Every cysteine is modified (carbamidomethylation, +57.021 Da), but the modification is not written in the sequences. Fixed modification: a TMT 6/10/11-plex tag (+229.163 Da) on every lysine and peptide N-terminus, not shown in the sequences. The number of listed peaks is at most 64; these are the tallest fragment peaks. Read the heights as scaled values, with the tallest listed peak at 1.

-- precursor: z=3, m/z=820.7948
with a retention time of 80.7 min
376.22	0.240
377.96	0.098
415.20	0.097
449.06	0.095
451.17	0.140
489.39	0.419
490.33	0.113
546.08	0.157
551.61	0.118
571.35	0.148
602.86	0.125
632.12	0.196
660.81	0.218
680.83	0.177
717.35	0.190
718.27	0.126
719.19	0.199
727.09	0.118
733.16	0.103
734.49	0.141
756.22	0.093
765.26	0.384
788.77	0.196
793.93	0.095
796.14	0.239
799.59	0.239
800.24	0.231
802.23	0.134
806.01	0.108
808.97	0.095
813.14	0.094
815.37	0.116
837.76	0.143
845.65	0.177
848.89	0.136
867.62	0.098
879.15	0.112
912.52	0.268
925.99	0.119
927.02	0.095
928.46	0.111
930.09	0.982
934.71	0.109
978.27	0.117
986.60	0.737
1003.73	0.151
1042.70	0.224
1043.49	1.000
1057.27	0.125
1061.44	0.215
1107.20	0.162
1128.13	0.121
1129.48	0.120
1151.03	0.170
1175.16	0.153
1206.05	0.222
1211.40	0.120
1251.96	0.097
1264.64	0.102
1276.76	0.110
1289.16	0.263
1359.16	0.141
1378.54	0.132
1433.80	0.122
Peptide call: TLDLIDEAYGLDFYILK (prob. 0.90)
Modified residues: only the fixed ones | Bond coverage: 8 of 16 | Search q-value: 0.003 | Protein match: Large ribosomal subunit protein bL28m (MRPL28, Q13084) | Protein positions: 131-147 | Precursor neutral mass: 2459.363 Da | Residues the ladder does not order: T1-A8, Y9-G10
Fragment ions: 1043.49 (b16++) | 930.09 (b14++) | 986.60 (b15++) | 489.39 (y2+) | 765.26 (y4+) | 912.52 (y5+) | 376.22 (y1+) | 660.81 (b10++) | 717.35 (b11++) | 680.83 (y9++) | 1433.80 (b11+) | 490.33 (y2+ isotope)

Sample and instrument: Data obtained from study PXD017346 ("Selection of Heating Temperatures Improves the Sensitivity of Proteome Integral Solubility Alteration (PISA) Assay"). The sample material stems from Homo sapiens. Experimental condition: material: cell line lysate. Proteolysis: trypsin. Fragmentation: CID; instrument: Orbitrap Fusion. Expect fragment mass errors of up to 0.5 m/z.